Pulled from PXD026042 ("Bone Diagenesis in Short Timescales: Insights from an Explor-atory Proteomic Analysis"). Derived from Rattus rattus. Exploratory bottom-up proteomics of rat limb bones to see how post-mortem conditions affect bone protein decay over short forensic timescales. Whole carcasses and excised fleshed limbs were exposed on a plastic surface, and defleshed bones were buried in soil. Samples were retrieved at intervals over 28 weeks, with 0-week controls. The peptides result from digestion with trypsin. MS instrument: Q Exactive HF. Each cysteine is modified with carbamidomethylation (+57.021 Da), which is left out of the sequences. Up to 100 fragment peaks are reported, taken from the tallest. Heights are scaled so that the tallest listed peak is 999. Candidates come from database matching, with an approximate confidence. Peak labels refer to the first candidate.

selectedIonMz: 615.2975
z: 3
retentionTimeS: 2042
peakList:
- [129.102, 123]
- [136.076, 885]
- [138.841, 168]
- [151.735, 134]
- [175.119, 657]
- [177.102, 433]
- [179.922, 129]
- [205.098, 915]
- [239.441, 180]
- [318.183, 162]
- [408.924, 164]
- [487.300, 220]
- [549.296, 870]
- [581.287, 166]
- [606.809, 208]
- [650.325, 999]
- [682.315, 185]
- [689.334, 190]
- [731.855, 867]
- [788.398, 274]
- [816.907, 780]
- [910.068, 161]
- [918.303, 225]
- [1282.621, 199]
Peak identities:
* 175.119 = y1 +R
* 487.300 = y4 +LAQ
* 581.287 = y9²⁺
* 682.315 = y11²⁺ +SD
* 205.098 = b2 +FG
* 318.183 = b3 +L
* 549.296 = y9-CH4SO²⁺
* 650.325 = y11-CH4SO²⁺
* 177.102 = a2
* 136.076 = imm(Y)
What it could be:
- FGLYSDQM[Oxidation]RENLAQR (confidence 90%)
Mods: oxidation on M8 | Chemical formula: C78H122N24O26S | Monoisotopic mass: 1842.8683 Da | Precursor mass error: +1.3 ppm | Explained intensity: 59% | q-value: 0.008 | Source protein: Apolipoprotein A-I (Apoa1, P04639) | Observed mass: 1842.871 Da | Order taken from the database: F1-G2, S5-D6, Q7-N11, L12-Q14